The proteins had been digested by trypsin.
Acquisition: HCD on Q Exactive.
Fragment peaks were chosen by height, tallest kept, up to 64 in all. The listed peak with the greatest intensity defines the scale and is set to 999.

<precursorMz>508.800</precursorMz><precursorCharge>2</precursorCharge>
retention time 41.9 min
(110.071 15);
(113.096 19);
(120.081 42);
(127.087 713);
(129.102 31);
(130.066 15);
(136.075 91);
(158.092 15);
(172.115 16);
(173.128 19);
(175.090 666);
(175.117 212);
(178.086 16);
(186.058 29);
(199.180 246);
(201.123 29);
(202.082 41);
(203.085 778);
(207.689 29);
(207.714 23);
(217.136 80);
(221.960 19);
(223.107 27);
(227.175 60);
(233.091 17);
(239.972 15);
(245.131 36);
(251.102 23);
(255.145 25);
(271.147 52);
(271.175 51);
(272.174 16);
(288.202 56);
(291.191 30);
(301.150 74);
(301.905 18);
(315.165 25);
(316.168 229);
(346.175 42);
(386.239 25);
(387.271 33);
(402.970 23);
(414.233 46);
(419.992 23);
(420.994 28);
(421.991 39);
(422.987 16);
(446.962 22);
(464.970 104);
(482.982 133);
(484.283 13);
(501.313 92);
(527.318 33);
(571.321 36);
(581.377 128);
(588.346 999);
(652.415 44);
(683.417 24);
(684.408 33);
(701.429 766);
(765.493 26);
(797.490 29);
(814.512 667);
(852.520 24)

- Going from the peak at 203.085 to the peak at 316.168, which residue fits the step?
  That is a gap of 113.083, so it matches leucine or isoleucine (L/I) (residue mass 113.084).

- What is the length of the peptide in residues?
  9 amino acid residues.

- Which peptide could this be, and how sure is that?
  - AMLISNVIR	99%

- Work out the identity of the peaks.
  y1-NH3 158.092
int. IS-CO 173.128
a2 175.090
y1 175.117
int. LI-CO 199.180
int. IS 201.123
int. SN 202.082
b2 203.085
int. ML-CO 217.136
int. LI 227.175
int. ML 245.131
y2-NH3 271.175
y2 288.202
int. SNV 301.150
int. ISN 315.165
b3 316.168
y3 387.271
int. ISNV 414.233
y4-NH3 484.283
y4 501.313
y5-NH3 571.321
y5 588.346
y6-H2O 683.417
y6-NH3 684.408
y6 701.429
y7-NH3 797.490
y7 814.512

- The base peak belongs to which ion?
  m/z 588.346 corresponds to y5, i.e. the last 5 residues (SNVIR), charge 1+.